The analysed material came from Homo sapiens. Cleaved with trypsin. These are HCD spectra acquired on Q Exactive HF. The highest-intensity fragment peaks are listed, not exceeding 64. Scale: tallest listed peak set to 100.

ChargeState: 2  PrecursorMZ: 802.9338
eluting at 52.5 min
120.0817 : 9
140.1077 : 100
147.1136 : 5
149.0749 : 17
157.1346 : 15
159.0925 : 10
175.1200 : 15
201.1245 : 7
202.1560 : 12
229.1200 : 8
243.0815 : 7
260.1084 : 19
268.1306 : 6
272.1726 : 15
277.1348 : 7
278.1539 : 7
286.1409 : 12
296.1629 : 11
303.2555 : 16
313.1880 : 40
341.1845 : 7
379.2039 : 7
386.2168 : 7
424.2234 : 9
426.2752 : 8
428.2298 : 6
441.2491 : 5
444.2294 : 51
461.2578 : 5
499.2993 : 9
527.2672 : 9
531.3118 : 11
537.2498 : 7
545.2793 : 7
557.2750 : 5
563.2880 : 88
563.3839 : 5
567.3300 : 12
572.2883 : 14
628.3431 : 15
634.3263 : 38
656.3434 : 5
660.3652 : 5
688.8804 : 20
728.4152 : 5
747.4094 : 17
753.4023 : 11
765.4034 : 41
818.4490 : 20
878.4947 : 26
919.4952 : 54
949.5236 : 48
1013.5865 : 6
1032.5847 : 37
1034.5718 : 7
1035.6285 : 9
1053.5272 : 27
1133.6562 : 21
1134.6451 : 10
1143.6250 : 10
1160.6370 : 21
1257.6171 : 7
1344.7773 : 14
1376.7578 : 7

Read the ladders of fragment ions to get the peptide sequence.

Precursor at m/z 802.9338 and 2+, hence neutral mass 1603.853 Da.

y ladder, starting at 19.018 for water plus a proton, read from the C-terminus:
y1 175.1200: +156.1022 = R
y2 272.1726: +97.0526 = P
y3 386.2168: +114.0442 = N
y4 499.2993: +113.0825 = L/I
y5 628.3431: +129.0438 = E
y6 765.4034: +137.0603 = H
y7 878.4947: +113.0913 = L/I
y8 949.5236: +71.0289 = A
y? 1133.6562: +184.1326 = possibly A + L/I (order not shown)
y? 1376.7578: +243.1016 = possibly D + Q, or E + N, or G + W (order not shown)
The whole peptide (MH+) lies 228.10 above the last y ion, matching possibly D + L/I, or E + V, or M + P, or N + N (order not shown)

b series, read from the N-terminus, starting from a proton (1.007):
b2 229.1200: +228.1127 = possibly D + L/I, or E + V, or M + P (order not shown)
b3 286.1409: +57.0209 = G
b? 656.3434: +370.2025 = an unresolved gap

From b 286.1409, y 1133.6562 and the neutral mass: 186.07 = W

Reading, N- to C-terminus: (228.1127 Da)GW(184.1326 Da)ALHELNPR (unresolved stretches are given as masses). I and L are not distinguished.

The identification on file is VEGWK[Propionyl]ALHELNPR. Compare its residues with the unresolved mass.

VE weighs 228.111, for the gap of 228.1127.
K[Propionyl] weighs 184.121, for the gap of 184.1326.
Peptide mass: 1603.847 Da (calculated).

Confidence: 0.90
Annotation:
159.0925 immonium W
175.1200 y(1)
201.1245 a(2)
229.1200 b(2)
268.1306 b(3)-H2O
272.1726 y(2)
286.1409 b(3)
386.2168 y(3)
428.2298 int. GWK[Propionyl]
499.2993 y(4)
545.2793 b(9)-NH3++
557.2750 int. EGWK[Propionyl]
567.3300 y(9)++
628.3431 y(5)
656.3434 b(5)
660.3652 y(10)++
688.8804 y(11)++
753.4023 y(12)++
765.4034 y(6)
878.4947 y(7)
949.5236 y(8)
1133.6562 y(9)
1376.7578 y(11)